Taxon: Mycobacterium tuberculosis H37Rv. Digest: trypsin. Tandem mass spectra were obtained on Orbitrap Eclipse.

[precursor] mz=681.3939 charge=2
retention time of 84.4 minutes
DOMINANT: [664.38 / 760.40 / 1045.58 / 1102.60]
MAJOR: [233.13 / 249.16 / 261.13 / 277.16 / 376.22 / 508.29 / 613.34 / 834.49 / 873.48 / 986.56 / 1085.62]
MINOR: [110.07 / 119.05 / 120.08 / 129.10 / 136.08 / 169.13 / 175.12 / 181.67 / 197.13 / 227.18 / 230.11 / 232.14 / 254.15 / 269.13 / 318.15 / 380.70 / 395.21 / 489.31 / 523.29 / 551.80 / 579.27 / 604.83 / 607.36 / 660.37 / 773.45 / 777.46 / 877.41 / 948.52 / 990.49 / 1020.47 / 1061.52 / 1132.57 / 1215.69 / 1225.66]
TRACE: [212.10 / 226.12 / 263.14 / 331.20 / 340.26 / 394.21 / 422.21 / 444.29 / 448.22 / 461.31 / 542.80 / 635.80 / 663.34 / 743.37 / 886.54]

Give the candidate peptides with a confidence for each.
  IYVLLPQTTTGR 0.99

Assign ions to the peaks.
- 760.40: y7
- 376.22: b3
- 277.16: b2
- 986.56: y9
- 249.16: a2
- 873.48: y8
- 136.08: Imm-Y
- 175.12: y1
- 489.31: b4
- 232.14: y2
- 380.70: y7²⁺
- 461.31: a4
- 743.37: y7-NH3
- 663.34: y6
Probable second peptide in the scan: M(+15.99)LGPNGIGVLYGR, charge 2, m/z 681.86; its peaks: b2 261.13, b3 318.15, y3 395.21, y4 508.29, y5 607.36, y6 664.38, y7 777.46, y8 834.49, y9 948.52, y10 1045.58, y11 1102.60, y12 1215.69